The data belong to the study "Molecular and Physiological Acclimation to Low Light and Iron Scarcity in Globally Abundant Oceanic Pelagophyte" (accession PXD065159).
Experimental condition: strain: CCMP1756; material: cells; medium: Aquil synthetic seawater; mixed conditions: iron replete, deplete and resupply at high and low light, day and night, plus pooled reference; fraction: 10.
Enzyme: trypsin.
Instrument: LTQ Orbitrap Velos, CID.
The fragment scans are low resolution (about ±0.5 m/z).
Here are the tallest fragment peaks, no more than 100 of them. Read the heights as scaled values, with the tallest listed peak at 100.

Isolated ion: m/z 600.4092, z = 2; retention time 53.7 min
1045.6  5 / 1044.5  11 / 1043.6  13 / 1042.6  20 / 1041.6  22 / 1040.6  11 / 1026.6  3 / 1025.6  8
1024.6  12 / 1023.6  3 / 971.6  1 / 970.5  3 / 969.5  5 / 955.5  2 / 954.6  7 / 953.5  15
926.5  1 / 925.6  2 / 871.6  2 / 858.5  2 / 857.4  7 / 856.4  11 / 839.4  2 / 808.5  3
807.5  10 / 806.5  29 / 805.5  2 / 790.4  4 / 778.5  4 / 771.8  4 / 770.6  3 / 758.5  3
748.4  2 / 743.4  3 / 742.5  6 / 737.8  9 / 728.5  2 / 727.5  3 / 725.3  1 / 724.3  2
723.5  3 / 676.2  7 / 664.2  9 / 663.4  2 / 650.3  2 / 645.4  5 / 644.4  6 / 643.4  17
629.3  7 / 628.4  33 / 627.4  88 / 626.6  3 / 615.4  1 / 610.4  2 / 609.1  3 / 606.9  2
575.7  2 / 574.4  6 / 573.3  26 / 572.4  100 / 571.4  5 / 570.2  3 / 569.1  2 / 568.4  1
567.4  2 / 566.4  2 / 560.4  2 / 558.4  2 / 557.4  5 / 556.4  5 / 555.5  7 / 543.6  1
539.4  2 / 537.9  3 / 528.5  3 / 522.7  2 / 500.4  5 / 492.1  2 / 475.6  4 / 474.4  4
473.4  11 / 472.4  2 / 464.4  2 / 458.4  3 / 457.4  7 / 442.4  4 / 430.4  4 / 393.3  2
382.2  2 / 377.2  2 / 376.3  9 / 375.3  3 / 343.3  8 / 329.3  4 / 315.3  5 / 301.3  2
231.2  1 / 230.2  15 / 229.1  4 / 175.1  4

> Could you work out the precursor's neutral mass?
The neutral mass is 1198.804 Da, from (m/z − 1.00728) × 2.

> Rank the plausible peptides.
(+229.16)-VLIATPK(+229.16)
P(correct): 0.98

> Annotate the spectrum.
mz,ion
376.3,y1+
473.4,y2+
758.5,y5+
871.6,y6+
329.3,b1+
442.4,b2+
555.5,b3+
626.6,b4+
727.5,b5+
557.4,y3-NH3+
806.5,b6-H2O+
377.2,y1+ isotope
474.4,y2+ isotope
558.4,y3-NH3+ isotope
807.5,b6-H2O+ isotope

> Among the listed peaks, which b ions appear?
b1, b2, b3, b4 and b5.

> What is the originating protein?
ATP-dependent RNA helicase (PECAL_5P05520, A0A8J2X184), residues 148 to 154.